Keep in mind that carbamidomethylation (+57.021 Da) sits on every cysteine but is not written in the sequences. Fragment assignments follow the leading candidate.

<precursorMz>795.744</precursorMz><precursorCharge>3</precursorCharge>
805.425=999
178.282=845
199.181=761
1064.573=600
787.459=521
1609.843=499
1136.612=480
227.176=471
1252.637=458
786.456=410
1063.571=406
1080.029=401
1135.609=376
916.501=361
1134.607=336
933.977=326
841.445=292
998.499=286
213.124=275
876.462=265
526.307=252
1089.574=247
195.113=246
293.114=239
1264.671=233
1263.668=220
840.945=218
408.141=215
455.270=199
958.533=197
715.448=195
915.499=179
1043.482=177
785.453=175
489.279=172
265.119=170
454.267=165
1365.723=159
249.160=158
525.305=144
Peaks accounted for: y4 at 489.28 | y6 at 715.45 | y8 at 958.53 | y9 at 1089.57 | y10 at 1252.64 | y11 at 1365.72 | y13 at 1609.84 | y13(2+) at 805.43 | y14(2+) at 840.95 | y15(2+) at 876.46 | y16(2+) at 933.98 | y17(2+) at 998.50 | y18(2+) at 1080.03 | b2 at 227.18 | a2 at 199.18 | int(YE-28) at 265.12 | int(YE) at 293.11 | int(YED) at 408.14 | y14(2+) M+1 at 841.45
Match: LLYEDAAPFLYMQDLIEGRK [0.99]
Modifications: none
Elemental formula: C110H169N25O32S
Calculated mass: 2384.2086 Da
Explained intensity: 49%
Bond coverage: 12 of 19
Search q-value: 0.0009
Neutral mass: 2384.210 Da
Residues the ladder does not order: P8-F9, Q13-D14, E17-K20

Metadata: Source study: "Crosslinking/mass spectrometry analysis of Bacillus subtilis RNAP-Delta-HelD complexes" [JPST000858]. Sample conditions: organism: Bacillus subtilis; material: purified RNA polymerase complex; genotype: RNAP from helD and rpoE (delta) deletion strain; treatment: delta and HelD added; extract: SEC-enriched crosslinked peptides; fraction: SEC fraction 7. The digestion used trypsin. The mass spectrometer was Orbitrap Fusion Lumos.